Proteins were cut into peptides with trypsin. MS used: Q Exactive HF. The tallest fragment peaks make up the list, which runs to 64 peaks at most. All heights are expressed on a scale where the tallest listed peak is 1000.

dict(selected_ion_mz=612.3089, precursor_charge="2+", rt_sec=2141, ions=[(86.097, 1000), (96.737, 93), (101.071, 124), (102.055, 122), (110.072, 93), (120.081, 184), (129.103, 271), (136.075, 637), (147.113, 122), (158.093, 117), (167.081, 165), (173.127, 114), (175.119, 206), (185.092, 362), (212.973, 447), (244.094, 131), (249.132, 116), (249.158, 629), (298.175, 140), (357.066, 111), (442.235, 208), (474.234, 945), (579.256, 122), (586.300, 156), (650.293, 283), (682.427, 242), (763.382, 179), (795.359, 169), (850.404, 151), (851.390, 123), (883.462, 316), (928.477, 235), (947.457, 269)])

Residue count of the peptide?
10 residues long.

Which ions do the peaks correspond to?
86.097 immonium L/I, 101.071 immonium Q, 102.055 immonium E, 136.075 immonium Y, 158.093 y1-NH3, 167.081 int(PS-H2O), 175.119 y1, 185.092 int(PS), 249.158 a2, 298.175 int(IPS), 442.235 y8-CH4SO++, 474.234 y8++, 579.256 y4, 650.293 y5, 763.382 y6, 850.404 y7, 883.462 y8-CH4SO, 947.457 y8

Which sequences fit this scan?
YIPSIAEQM[Oxidation]R
Confidence in the match: 0.99
Lower-ranked matches: none close

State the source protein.
Tumor necrosis factor receptor superfamily member 6 (FAS, P51867), residues 224 to 233.

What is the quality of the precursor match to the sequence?
The m/z should be 612.3081 in theory, so the error is +1.3 ppm.

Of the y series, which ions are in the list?
y1, y4, y5, y6, y7 and y8.

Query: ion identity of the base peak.
The identity of the m/z 86.097 peak is immonium L/I: the immonium ion of leucine or isoleucine.